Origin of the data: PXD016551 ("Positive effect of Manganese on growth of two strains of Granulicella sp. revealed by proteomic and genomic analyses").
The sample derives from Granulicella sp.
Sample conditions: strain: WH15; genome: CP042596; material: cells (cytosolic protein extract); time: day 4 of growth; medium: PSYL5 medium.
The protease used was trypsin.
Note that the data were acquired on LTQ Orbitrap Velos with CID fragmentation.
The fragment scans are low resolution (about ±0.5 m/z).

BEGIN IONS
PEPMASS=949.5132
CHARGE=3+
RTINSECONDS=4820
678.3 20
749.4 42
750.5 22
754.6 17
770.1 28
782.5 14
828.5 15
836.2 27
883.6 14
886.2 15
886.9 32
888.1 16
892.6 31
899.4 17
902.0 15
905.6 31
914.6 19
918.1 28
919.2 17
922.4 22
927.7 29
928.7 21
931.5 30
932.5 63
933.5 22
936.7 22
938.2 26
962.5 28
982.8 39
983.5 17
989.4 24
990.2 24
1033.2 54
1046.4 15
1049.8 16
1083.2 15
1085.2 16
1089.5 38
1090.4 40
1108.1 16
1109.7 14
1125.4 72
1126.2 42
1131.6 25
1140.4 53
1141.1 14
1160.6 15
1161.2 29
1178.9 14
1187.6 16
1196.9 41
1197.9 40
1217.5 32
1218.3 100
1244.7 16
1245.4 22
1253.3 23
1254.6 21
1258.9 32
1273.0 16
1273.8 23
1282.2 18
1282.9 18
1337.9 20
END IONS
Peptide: DLLLLDVTPLTLSIETM(ox)GGVATGMITR
ID confidence: high, 90%
Runners-up: -
Formula: C124H216N30O41S2; Mass error: -0.1 ppm; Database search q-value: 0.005; Source protein: Chaperone protein DnaK (dnaK, A0A4Q0T1G3); Location: 382-408; Measured neutral mass: 2845.518 Da
Ions assigned:
| m/z | ion |
|---|---|
| 1033.2 | y(20)++ |
| 1140.4 | y(22)++ |
| 749.4 | y(7) |
| 1196.9 | y(23)++ |
| 982.8 | y(19)++ |
| 905.6 | y(9) |
| 962.5 | y(10) |
| 1253.3 | y(24)++ |
| 750.5 | y(7) isotope |
| 678.3 | y(6) |
| 754.6 | b(14)++ or a(7) |
| 1085.2 | b(21)++ |
| 1049.8 | b(20)++ |
| 782.5 | b(7) |
| 883.6 | b(8) |
| 1109.7 | y(11) |